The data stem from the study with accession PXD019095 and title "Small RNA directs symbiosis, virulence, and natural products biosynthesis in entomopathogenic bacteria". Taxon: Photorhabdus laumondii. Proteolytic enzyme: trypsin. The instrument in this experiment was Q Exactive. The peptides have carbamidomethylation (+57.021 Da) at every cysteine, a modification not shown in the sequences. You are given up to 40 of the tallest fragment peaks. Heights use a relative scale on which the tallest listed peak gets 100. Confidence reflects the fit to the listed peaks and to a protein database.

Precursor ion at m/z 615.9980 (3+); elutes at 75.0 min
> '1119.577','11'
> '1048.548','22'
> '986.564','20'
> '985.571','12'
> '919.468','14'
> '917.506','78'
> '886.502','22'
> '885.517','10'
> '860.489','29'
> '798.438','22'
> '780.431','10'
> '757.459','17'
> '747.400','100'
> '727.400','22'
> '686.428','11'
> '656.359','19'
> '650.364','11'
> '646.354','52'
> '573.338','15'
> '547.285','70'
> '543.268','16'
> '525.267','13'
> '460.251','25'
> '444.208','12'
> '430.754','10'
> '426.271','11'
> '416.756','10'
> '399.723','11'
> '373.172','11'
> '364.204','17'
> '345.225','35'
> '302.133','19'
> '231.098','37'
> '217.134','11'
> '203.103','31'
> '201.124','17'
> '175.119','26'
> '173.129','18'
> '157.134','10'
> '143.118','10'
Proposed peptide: TEAAAVLAAMGLTVSDAVR (0.99)
PTMs: none; Chemical formula: C78H136N22O27S; Explained intensity: 74%; From protein: Type II toxin-antitoxin system RelB/DinJ family antitoxin (GPY51_11990, A0A6L9JP47); Protein positions: 17-35; Protein's organism: Photorhabdus laumondii
Fragment ions: 747.400 y7, 917.506 y9, 547.285 y5, 646.354 y6, 231.098 b2, 345.225 y3, 203.103 a2, 860.489 y8, 175.119 y1, 460.251 y4, 727.400 b8, 1048.548 y10, 798.438 b9, 302.133 b3, 656.359 b7, 173.129 int. TV-CO, 201.124 int. TV, 525.267 b6-H2O, 444.208 b5, 1119.577 y11, 373.172 b4, 780.431 b9-H2O